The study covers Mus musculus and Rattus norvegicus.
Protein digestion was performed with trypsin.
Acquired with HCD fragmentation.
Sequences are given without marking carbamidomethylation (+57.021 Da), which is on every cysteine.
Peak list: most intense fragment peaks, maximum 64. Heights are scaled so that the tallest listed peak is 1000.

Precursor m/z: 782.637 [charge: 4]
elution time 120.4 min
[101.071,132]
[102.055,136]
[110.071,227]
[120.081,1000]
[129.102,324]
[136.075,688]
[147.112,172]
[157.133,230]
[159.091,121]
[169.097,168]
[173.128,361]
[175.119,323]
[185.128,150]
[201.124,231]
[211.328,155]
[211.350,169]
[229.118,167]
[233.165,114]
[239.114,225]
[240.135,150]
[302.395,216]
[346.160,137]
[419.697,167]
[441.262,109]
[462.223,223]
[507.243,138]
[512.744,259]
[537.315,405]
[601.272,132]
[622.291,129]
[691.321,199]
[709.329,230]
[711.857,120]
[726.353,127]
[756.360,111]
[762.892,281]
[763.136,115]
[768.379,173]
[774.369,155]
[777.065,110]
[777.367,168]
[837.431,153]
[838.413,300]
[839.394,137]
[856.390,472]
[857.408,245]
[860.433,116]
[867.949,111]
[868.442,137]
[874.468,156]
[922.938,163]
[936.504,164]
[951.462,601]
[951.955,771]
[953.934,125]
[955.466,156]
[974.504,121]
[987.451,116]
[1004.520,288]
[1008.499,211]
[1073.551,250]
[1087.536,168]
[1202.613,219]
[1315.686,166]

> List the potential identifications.
THPSQASFVSALGGEDEVIEHVYIVEGEK (99%)

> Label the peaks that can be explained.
{"imm. Q": 101.071, "imm. E": 102.055, "imm. H": 110.071, "imm. F": 120.081, "y1-H2O": 129.102, "imm. Y": 136.075, "y1": 147.112, "int AL-CO": 157.133, "int AL": 185.128, "int EV-CO": 201.124, "int EV": 229.118, "b2": 239.114, "b7-H2O++": 346.160, "b8-H2O++": 419.697, "y4": 462.223, "b10-H2O++": 512.744, "b6": 622.291, "b7-H2O": 691.321, "b7": 709.329, "b15-H2O++": 726.353, "y7": 837.431, "b8-H2O": 838.413, "b8-NH3": 839.394, "b8": 856.390, "b17++": 857.408, "y16++": 922.938, "y8": 936.504, "y17++": 951.462, "y17++ isotope": 951.955, "b9": 955.466, "y9": 1073.551, "b21-H2O++": 1087.536, "y10": 1202.613, "y11": 1315.686}